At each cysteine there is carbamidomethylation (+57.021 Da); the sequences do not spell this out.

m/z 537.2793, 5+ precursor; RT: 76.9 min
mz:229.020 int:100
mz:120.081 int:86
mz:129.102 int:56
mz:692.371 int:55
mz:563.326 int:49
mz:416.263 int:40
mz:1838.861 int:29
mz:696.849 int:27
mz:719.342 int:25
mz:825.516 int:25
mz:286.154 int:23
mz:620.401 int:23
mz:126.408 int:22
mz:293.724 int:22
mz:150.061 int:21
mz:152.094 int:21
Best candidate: KIFRQMDTNNDGKLSLEEFIRGA
Certainty: 60%
Precursor neutral mass: 2681.360 Da
Annotated peaks: 120.081 [Imm-F], 152.094 [y3(2+)], 286.154 [y3-NH3], 416.263 [y4], 563.326 [y5], 692.371 [y6]

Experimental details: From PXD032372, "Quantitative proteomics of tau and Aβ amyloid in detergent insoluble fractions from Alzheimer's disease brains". Taxon: Homo sapiens. Conditions of this sample: material: frontal cortex; clinical group: Alzheimer's disease. Proteins were digested with Lys-N. The instrument in this experiment was Orbitrap Eclipse; ions were fragmented by HCD.